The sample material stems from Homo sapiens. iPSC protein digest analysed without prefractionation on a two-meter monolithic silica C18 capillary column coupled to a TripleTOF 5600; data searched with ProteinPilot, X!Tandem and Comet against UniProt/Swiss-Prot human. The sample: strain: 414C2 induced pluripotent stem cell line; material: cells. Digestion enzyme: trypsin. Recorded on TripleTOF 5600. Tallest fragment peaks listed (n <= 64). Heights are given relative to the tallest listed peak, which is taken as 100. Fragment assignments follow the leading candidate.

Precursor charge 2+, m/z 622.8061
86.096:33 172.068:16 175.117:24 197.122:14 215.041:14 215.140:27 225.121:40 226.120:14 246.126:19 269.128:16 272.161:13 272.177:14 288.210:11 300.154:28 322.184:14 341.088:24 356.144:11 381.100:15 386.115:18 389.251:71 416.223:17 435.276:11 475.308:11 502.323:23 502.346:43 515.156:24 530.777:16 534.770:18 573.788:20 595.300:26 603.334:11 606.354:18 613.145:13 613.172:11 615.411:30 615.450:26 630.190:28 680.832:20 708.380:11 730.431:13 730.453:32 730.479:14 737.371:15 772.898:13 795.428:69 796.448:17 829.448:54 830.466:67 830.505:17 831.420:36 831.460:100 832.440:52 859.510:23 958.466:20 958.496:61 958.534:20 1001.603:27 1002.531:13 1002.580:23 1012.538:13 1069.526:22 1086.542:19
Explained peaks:
86.096,L/I immonium
175.117,y1
269.128,b3-H2O
322.184,y2
435.276,y3
534.770,y8-H2O++
595.300,y4
708.380,y5
795.428,y6
958.496,y7
1069.526,y8-NH3
1086.542,y8
Candidate peptides:
1. GTQYSLC[Carbamidomethyl]IFR	probable
Modified residues: carbamidomethylation on C7 | Chemical formula: C55H85N15O16S | Theoretical neutral mass: 1243.6019 Da | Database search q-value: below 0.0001 | From protein: Histone-lysine N-methyltransferase SUV39H2 (SUV39H2, Q9H5I1) | Species: Homo sapiens | Residues the ladder does not order: G1-T2